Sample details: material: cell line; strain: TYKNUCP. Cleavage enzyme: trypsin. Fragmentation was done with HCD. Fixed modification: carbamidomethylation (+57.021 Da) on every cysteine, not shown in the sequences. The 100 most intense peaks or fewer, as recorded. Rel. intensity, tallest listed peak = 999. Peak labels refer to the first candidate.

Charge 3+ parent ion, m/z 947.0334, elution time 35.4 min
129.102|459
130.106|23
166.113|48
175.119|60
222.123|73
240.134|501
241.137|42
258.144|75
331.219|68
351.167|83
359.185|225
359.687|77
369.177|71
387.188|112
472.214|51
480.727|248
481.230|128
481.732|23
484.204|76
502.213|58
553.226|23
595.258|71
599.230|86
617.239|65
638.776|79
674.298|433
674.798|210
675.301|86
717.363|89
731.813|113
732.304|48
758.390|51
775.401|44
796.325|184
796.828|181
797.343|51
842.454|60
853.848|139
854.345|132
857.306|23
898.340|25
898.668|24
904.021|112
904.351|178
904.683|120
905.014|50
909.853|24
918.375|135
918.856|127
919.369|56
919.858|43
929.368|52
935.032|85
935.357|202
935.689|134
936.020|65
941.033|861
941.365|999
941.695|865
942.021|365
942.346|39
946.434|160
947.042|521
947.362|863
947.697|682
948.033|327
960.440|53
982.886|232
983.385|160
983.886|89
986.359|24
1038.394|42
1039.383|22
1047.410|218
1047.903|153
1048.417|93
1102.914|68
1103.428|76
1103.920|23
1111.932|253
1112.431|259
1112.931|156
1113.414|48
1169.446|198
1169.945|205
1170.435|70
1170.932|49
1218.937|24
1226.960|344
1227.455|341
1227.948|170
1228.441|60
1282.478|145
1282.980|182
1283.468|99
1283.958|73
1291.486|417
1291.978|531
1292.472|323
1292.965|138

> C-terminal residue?
Arginine, symbol R.

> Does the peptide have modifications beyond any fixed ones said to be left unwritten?
Modifications to report: none.

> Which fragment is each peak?
y1 +R at 175.119; y2 +R at 331.219; y2^2+ at 166.113; y5 +QEE at 717.363; y5^2+ at 359.185; y7 +QD at 960.440; y7^2+ at 480.727; y10^2+ +GGD at 595.258; y11^2+ +S at 638.776; y12^2+ +A at 674.298; y13^2+ +D at 731.813; y14^2+ +E at 796.325; y15^2+ +D at 853.848; y16^2+ +E at 918.375; y17^2+ +E at 982.886; y18^2+ +E at 1047.410; y19^2+ +E at 1111.932; y20^2+ +D at 1169.446; y21^2+ +D at 1226.960; y22^2+ +E at 1291.486; y23^3+ +K at 904.021; b2 +EK at 258.144; b3 +E at 387.188; b4 +D at 502.213; b5 +D at 617.239; y3-NH3^2+ at 222.123; y7-NH3^2+ at 472.214; y16-NH3^2+ at 909.853; y18-H2O^2+ at 1038.394; y19-H2O^2+ at 1102.914; y22-H2O^2+ at 1282.478; b2-H2O at 240.134; b3-H2O at 369.177; b4-H2O at 484.204; b5-H2O at 599.230; b7-H2O at 857.306; b8-H2O at 986.359; precursor-H2O^3+ at 941.033; b2-H2O isotope at 241.137; y5^2+ isotope at 359.687; y7^2+ isotope at 481.230; y7^2+ 2nd isotope at 481.732; y12^2+ isotope at 674.798; y12^2+ 2nd isotope at 675.301; y14^2+ isotope at 796.828; y15^2+ isotope at 854.345; y23^3+ isotope at 904.351; y23^3+ 2nd isotope at 904.683; y23^3+ 3rd isotope at 905.014; precursor-H2O^3+ isotope at 941.365; precursor-H2O^3+ 2nd isotope at 941.695; precursor-H2O^3+ 3rd isotope at 942.021; y17^2+ isotope at 983.385; y17^2+ 2nd isotope at 983.886; y18^2+ isotope at 1047.903; y19^2+ isotope at 1112.431; y19^2+ 2nd isotope at 1112.931; y20^2+ isotope at 1169.945; y21^2+ isotope at 1227.455; y21^2+ 2nd isotope at 1227.948; y21^2+ 3rd isotope at 1228.441; y22-H2O^2+ isotope at 1282.980; y22^2+ isotope at 1291.978; y22^2+ 2nd isotope at 1292.472; y22^2+ 3rd isotope at 1292.965

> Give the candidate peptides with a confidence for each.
{"EKEDDEEEEDEDASGGDQDQEERR": "very strong, 99%"}